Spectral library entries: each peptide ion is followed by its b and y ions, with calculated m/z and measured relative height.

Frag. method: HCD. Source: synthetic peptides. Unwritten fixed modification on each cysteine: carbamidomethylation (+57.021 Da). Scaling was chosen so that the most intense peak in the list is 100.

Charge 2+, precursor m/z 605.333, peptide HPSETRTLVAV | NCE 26
536.803:100 y10²⁺, 235.119:88 b2, 1072.600:72 y10, 975.547:67 y9,
546.793:27 b10²⁺, 511.275:23 b9²⁺, 189.123:10 y2, 759.472:8 y7,
888.515:8 y8, 461.741:4 b8²⁺, 1021.543:3 b9, 118.086:2 y1,
288.192:2 y3, 451.194:2 b4, 922.474:2 b8, 322.151:1 b3

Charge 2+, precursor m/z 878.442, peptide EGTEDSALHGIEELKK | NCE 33
953.541:100 y8, 816.483:98 y7, 275.208:62 y2, 1066.625:42 y9,
147.113:40 y1, 940.401:35 b9, 1368.591:35 b13, 1481.675:35 b14,
646.377:32 y5, 1224.695:32 y11, 388.292:30 y3, 612.851:30 y11²⁺,
1137.663:25 y10, 813.920:23 y15²⁺, 1339.722:23 y12, 517.334:22 y4,
997.422:18 b10, 1110.506:17 b11, 1239.549:17 b12, 288.119:15 b3,
734.886:15 y13²⁺, 785.410:15 y14²⁺, 805.389:15 b15²⁺, 477.274:13 y8²⁺,
532.189:13 b5, 670.364:13 y12²⁺, 690.258:13 b7, 187.071:12 b2,
684.799:10 b13²⁺, 759.461:10 y6, 803.342:10 b8, 1468.764:8 y13,
1609.770:8 b15, 417.162:7 b4, 533.816:5 y9²⁺, 569.335:3 y10²⁺,
619.221:3 b6, 620.278:3 b12²⁺

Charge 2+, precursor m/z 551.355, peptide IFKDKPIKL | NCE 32
841.551:100 y7, 494.813:85 y8²⁺, 260.197:46 y2, 713.456:46 y6,
988.619:42 y8, 485.808:36 b8²⁺, 470.334:34 y4, 421.279:33 y7²⁺,
729.429:24 b6, 261.160:23 b2, 598.429:23 y5, 504.282:16 b4,
632.377:8 b5, 132.102:6 y1, 970.608:4 b8, 389.255:3 b3

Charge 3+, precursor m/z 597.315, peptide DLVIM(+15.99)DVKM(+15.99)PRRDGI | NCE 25
731.879:100 y12²⁺, 229.118:75 b2, 675.337:67 y11²⁺, 781.413:50 y13²⁺,
328.187:42 b3, 601.819:25 y10²⁺, 544.306:8 y9²⁺

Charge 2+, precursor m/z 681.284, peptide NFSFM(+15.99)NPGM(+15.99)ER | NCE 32
605.271:100 y5, 262.119:61 b2, 719.314:57 y6, 1100.450:44 y9,
866.349:34 y7, 1013.418:23 y8, 349.151:18 b3, 508.218:13 y4,
175.119:12 y1, 304.162:10 y2, 433.678:10 y7²⁺, 451.197:5 y3,
507.213:5 y8²⁺, 303.139:4 y5²⁺, 643.254:4 b5, 550.729:3 y9²⁺,
624.263:2 y10²⁺, 757.297:1 b6

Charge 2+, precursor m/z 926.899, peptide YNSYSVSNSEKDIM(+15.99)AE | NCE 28
278.114:100 b2, 1139.489:82 y10, 365.146:78 b3, 366.133:56 y3,
1325.589:49 y12, 722.339:30 y6, 1238.557:29 y11, 938.414:26 y8,
1052.456:23 y9, 1487.665:22 b13, 1374.581:21 b12, 219.098:18 y2,
1488.652:18 y13, 148.060:13 y1, 851.382:13 y7, 1575.684:13 y14,
615.241:9 b5, 714.309:9 b6, 687.794:8 b12²⁺, 528.209:6 b4,
817.854:6 b14²⁺, 479.217:5 y4

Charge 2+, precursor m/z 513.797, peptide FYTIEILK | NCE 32
716.455:100 y6, 879.519:24 y7, 147.113:15 y1, 260.197:15 y2,
311.139:15 b2, 615.408:15 y5, 502.324:14 y4, 373.281:12 y3,
412.187:4 b3, 440.263:1 y7²⁺

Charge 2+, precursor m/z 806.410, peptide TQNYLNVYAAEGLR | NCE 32
992.516:100 y9, 779.405:88 y7, 1105.600:70 y10, 230.114:66 b2,
1382.706:50 y12, 878.473:36 y8, 344.156:33 b3, 1268.663:29 y11,
616.341:27 y6, 345.224:17 y3, 507.220:17 b4, 545.304:14 y5,
175.119:9 y1, 474.267:7 y4, 620.304:4 b5, 833.415:4 b7

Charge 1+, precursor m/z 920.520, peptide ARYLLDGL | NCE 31
732.404:100 b6, 228.146:5 b2, 617.377:3 b5, 391.209:2 b3,
504.293:2 b4, 530.318:2 y5, 693.382:2 y6, 789.425:2 b7

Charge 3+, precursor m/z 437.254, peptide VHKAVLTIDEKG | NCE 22
448.204:100 y4, 561.288:89 y5, 662.336:89 y6, 324.713:78 b6²⁺,
489.293:56 b9²⁺, 333.177:44 y3, 375.237:44 b7²⁺, 605.843:44 y11²⁺,
331.671:33 y6²⁺, 535.335:33 b5, 537.314:33 y10²⁺, 237.135:22 b2,
281.148:22 y5²⁺, 431.779:22 b8²⁺, 648.419:22 b6, 204.134:11 y2,
388.213:11 y7²⁺, 436.267:11 b4, 553.814:11 b10²⁺, 749.467:11 b7

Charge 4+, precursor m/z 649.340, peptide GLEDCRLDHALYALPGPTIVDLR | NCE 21
814.398:100 b14²⁺, 484.282:79 y9²⁺, 757.856:77 b13²⁺, 407.245:28 y7²⁺,
891.436:27 b16²⁺, 502.298:20 y4, 288.203:19 y2, 615.382:11 y5,
813.483:10 y7, 870.504:10 y8, 716.430:9 y6, 722.338:9 b12²⁺,
967.557:9 y9, 640.806:7 b11²⁺, 403.230:5 y3, 660.660:4 b18³⁺,
990.486:4 b18²⁺, 584.264:3 b10²⁺, 308.195:2 y5²⁺, 540.824:2 y10²⁺,
594.626:2 b16³⁺, 171.113:1 b2, 575.619:1 b15³⁺, 626.977:1 b17³⁺

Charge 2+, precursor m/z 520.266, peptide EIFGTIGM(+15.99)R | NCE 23
797.397:100 y7, 650.329:76 y6, 379.176:72 y3, 399.202:72 y7²⁺,
243.134:49 b2, 390.202:49 b3, 492.260:47 y4, 593.308:24 y5,
548.271:5 b5, 322.154:4 y2, 455.744:4 y8²⁺, 175.119:3 y1,
297.157:3 y5²⁺, 447.224:3 b4, 661.356:3 b6, 325.668:2 y6²⁺